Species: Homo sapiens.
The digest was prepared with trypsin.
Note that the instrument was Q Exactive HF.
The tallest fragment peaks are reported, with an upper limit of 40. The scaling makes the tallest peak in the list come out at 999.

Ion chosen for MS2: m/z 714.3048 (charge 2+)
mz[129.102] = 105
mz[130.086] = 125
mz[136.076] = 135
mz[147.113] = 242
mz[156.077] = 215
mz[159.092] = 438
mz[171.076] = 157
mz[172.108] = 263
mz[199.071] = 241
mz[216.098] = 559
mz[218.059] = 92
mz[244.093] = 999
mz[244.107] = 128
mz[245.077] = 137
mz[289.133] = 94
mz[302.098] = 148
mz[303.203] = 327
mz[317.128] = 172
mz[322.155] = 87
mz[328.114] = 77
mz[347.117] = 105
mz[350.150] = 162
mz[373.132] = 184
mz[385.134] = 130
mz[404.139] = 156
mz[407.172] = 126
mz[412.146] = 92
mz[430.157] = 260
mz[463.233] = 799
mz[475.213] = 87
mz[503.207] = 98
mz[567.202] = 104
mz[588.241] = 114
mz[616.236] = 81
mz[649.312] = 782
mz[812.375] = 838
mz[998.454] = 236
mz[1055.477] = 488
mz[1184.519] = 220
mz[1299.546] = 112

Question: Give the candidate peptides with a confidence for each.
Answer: (+57.02)-ADEGWYWC(+57.02)GVK - 85%

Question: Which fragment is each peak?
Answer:
y1-H2O	129.102
y1-NH3	130.086
Imm-Y	136.076
y1	147.113
Imm-W	159.092
a2	216.098
internal C(+57.02)G	218.059
b2	244.093
internal GW	244.107
internal DE	245.077
internal DEG	302.098
y3	303.203
internal C(+57.02)GV	317.128
internal WY-CO	322.155
internal WC(+57.02)	347.117
internal WY	350.150
b3	373.132
internal WC(+57.02)G	404.139
internal GWY	407.172
b4-H2O	412.146
b4	430.157
y4	463.233
internal WC(+57.02)GV	503.207
internal YWC(+57.02)G	567.202
a5	588.241
b5	616.236
y5	649.312
y6	812.375
y7	998.454
y8	1055.477
y9	1184.519
y10	1299.546